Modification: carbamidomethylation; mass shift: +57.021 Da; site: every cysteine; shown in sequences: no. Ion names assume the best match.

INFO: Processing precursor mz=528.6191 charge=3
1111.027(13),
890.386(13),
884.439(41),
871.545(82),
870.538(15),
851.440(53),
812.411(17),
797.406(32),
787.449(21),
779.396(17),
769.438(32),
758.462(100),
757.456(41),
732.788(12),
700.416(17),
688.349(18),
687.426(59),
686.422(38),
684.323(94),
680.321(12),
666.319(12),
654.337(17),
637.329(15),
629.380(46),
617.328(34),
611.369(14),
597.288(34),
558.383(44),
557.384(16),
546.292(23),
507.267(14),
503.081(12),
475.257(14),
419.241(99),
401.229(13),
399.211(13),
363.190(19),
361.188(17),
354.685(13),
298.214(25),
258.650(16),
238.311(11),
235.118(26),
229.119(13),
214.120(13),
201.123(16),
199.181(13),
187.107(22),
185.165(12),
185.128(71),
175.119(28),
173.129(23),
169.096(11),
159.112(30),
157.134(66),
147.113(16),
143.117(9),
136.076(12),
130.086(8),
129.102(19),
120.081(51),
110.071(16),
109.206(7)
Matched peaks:
y1 +K: 147.113
y3 +SE: 363.190
y5 +SF: 597.288
y6 +S: 684.323
y7 +L: 797.406
y7++: 399.211
y8 +S: 884.439
b2 +HP: 235.118
b4 +AL: 419.241
b5++ +P: 258.650
b6 +L: 629.380
b7 +A: 700.416
b8 +S: 787.449
y1-H2O: 129.102
y1-NH3: 130.086
y6-H2O: 666.319
y7-H2O: 779.396
b4-H2O: 401.229
b6-H2O: 611.369
b8-H2O: 769.438
H immonium: 110.071
F immonium: 120.081
Shortlist: {"HPALPLASLSSFSEK": "99%"}
Elemental formula: C72H114N18O22
Calculated monoisotopic mass: 1582.8355 Da
Matched intensity: 38%
Backbone bonds with an ion: 10 of 14
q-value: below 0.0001
From protein: Oxysterol-binding protein (TGME49_264760, S8G7S8)
Taxon: Toxoplasma gondii
Precursor neutral mass: 1582.835 Da

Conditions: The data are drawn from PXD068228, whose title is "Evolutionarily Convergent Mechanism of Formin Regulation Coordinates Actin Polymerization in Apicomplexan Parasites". Taxonomy: Toxoplasma gondii ME49. Recorded for this sample: strain: ME49; extract: in-gel tryptic digest. Peptides were generated by digestion with trypsin. Recorded on Orbitrap Eclipse.